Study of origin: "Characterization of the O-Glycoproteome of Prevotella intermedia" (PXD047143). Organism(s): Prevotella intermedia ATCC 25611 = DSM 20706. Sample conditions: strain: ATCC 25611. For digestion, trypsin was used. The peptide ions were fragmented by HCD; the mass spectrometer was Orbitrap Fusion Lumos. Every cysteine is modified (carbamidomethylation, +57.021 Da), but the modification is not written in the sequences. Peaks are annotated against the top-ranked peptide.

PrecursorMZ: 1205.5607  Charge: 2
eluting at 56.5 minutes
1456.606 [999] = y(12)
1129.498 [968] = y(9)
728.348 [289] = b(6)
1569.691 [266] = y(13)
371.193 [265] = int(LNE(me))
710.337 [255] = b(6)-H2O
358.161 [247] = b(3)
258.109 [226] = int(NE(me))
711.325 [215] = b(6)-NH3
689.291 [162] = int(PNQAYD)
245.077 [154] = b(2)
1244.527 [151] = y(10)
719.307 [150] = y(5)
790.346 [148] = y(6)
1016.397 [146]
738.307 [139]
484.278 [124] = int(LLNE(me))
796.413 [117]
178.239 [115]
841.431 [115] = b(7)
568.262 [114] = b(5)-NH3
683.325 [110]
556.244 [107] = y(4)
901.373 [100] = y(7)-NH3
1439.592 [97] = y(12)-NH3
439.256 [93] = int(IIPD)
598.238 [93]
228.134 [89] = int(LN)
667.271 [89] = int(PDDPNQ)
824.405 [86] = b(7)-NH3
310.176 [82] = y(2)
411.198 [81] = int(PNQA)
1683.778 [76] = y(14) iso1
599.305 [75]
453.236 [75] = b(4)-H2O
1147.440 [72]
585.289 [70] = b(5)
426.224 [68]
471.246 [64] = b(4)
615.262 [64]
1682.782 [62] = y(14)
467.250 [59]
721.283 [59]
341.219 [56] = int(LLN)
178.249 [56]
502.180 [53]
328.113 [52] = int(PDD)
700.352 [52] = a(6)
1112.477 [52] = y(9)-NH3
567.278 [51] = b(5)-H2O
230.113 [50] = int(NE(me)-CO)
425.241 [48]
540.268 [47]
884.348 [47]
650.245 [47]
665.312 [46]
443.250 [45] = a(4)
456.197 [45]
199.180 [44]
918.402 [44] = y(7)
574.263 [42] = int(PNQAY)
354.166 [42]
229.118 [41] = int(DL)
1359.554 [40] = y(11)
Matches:
#1 EDLLNE(me)IIPDDPNQAYDMYK, 90%
Mods: methylation on E6
Elemental formula: C106H160N24O38S
Precursor mass error: +0.9 ppm
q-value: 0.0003
Order not shown by the fragments: E1-D2, P12-N13, D17-M18, Y19-K20